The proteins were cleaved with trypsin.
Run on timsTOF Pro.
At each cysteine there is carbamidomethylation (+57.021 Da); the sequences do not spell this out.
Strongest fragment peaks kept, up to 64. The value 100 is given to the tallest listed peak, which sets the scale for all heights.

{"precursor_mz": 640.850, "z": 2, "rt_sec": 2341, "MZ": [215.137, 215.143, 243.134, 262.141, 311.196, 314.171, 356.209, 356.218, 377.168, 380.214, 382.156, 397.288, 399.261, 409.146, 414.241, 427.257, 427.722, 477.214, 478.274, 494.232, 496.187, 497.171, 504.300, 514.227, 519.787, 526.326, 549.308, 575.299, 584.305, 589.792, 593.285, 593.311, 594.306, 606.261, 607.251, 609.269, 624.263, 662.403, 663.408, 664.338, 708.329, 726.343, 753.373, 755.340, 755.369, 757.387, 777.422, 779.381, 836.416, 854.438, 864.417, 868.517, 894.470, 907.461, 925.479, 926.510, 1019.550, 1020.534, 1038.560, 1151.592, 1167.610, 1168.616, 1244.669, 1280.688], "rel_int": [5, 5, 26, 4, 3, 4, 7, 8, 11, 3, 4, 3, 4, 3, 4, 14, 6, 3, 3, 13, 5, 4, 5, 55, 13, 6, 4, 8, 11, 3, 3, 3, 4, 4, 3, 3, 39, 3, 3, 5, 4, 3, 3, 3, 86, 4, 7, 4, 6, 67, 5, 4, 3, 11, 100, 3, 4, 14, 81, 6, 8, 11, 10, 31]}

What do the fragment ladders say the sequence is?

Precursor at m/z 640.850 and 2+, hence neutral mass 1279.685 Da.

The y ladder begins at 19.018 (water plus a proton) and is read from the C-terminus:
y2 262.141: +243.123 = possibly D + K, or R + S
y3 377.168: +115.027 = D
y4 514.227: +137.059 = H
y6 755.369: +241.142 = possibly L/I + Q
y7 854.438: +99.069 = V
y8 925.479: +71.041 = A
y9 1038.560: +113.081 = L/I
y10 1167.610: +129.050 = E
Difference between MH+ and the last y ion: 113.08 = L/I

For the b series, read from the N-terminus and start from a proton (1.007):
b2 243.134: +242.127 = possibly E + L/I, or K + N
b3 356.218: +113.084 = L/I
b4 427.257: +71.039 = A
b5 526.326: +99.069 = V
b? 1019.550: +493.224 = a gap that this step does not resolve
From the final b ion to the whole peptide (MH+ minus water): 243.13 = possibly D + K, or R + S

Putting the steps together: LELAV(241.142 Da)HD(243.123 Da). This is not a full sequence. Any L could be I.

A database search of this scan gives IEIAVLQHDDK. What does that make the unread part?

The gap of 241.142 is LQ, calculated 241.143.
The gap of 243.123 is DK, calculated 243.122.
Peptide mass: 1279.677 Da (calculated).

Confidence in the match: 0.99
Marked peaks:
262.141 → y2 +DK
377.168 → y3 +D
514.227 → y4 +H
755.369 → y6 +LQ
854.438 → y7 +V
427.722 → y7++
925.479 → y8 +A
1038.560 → y9 +I
519.787 → y9++
1167.610 → y10 +E
584.305 → y10++
243.134 → b2 +IE
356.218 → b3 +I
427.257 → b4 +A
526.326 → b5 +V
1019.550 → b9
836.416 → y7-H2O
907.461 → y8-H2O
1020.534 → y9-H2O
575.299 → y10-H2O++
215.137 → a2
399.261 → a4
1280.688 → prec
314.171 → internal EIA